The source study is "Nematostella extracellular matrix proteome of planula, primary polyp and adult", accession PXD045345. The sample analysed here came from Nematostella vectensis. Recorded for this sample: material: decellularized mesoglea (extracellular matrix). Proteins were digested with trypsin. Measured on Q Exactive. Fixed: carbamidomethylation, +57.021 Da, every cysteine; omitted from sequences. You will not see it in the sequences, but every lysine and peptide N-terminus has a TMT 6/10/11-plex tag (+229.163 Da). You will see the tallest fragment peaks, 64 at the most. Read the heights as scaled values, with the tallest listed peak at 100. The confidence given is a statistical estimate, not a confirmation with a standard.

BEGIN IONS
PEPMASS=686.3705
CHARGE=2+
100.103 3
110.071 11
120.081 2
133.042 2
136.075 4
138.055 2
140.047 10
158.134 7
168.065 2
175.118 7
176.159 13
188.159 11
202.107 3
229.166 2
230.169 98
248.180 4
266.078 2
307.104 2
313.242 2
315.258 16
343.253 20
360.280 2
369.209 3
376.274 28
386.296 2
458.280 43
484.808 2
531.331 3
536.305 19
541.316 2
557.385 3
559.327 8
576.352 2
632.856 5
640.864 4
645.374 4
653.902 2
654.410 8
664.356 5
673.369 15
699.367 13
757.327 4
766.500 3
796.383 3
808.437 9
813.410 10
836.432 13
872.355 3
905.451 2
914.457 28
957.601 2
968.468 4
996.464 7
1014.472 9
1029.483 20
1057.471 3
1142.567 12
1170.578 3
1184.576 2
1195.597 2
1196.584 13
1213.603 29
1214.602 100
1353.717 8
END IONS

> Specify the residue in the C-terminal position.
It is lysine (K).

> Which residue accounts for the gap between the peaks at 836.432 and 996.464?
For a gap of 160.032, the match is cysteine (C) with carbamidomethylation, with residue mass 160.031.

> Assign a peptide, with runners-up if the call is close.
LDTNYCK
Reliability: 0.99

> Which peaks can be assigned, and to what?
m/z 133.042: Imm-C(cam)
m/z 136.075: Imm-Y
m/z 230.169: whole tag
m/z 315.258: a1
m/z 343.253: b1
m/z 376.274: y1
m/z 458.280: b2
m/z 531.331: a3
m/z 536.305: y2
m/z 541.316: b3-H2O
m/z 559.327: b3
m/z 645.374: a4
m/z 673.369: b4
m/z 699.367: y3
m/z 796.383: y4-NH3
m/z 808.437: a5
m/z 813.410: y4
m/z 836.432: b5
m/z 914.457: y5
m/z 968.468: a6
m/z 996.464: b6
m/z 1029.483: y6

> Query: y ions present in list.
y1, y2, y3, y4, y5 and y6.

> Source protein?
Pescadillo homolog (v1g194255, A7SWH1), residues 257 to 263.